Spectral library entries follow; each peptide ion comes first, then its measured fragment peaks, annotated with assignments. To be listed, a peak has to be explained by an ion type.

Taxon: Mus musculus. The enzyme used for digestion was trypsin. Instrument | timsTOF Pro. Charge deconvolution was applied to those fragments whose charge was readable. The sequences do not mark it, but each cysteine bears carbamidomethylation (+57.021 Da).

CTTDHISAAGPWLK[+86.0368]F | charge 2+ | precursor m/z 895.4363
262.091;37 <b2>
380.219;335 <y2>
493.303;138 <y3>
705.836;105 <b13²⁺>
803.900;110 <b14-H2O²⁺>
833.454;274 <y6>
886.381;160 <b8>
904.493;103 <y7>
957.412;316 <b9>
975.528;52 <y8>
1014.429;149 <b10>
1297.575;229 <b12>
1410.654;224 <b13>
1624.785;768 <b14>
1789.862;1000 <parent>
Estimated confidence: 0.90